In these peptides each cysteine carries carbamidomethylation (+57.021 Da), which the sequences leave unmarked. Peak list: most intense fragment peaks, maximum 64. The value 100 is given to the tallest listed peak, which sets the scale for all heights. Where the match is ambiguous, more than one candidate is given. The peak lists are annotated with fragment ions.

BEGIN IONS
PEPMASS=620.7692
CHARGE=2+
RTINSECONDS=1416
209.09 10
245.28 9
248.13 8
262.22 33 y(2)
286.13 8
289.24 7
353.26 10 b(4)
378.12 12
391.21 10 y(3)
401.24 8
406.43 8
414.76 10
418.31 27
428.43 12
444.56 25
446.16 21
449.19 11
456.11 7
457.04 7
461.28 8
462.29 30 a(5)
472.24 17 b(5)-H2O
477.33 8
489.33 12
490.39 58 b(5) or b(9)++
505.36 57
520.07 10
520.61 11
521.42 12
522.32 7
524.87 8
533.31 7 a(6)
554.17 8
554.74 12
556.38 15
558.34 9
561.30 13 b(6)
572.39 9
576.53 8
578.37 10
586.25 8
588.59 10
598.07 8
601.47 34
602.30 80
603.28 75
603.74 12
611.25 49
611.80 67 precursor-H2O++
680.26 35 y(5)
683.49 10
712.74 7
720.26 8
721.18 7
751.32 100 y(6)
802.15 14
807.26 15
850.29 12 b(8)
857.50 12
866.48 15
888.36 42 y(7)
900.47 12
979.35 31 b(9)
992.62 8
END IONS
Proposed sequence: [Gln->pyro-Glu]-QAAVHACEESR, confident
PTMs: cyclisation to pyroglutamate on the N-terminus | Formula: C49H77N17O19S | Precursor error: -5.1 ppm | Share of listed intensity explained: 37% | Backbone bonds with an ion: 5 of 10 | Protein match: Uncharacterized protein (AB1Y20_016215, A0AB34ICN8) | Position in protein: 634-644 | Order not shown by the fragments: Q1-V4, C7-E8, S10-R11

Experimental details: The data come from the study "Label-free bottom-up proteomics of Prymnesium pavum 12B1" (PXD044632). Species sampled: Prymnesium parvum. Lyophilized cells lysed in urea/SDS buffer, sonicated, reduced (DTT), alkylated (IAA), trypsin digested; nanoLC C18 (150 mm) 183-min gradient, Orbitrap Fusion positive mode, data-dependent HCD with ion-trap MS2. Sample conditions: strain: 12B1; material: lyophilized cell pellet; extract: tryptic peptides (urea/SDS lysate). The digest was prepared with trypsin. Instrument: Orbitrap Fusion (fragmentation by CID). The fragment scans are low resolution (about ±0.5 m/z).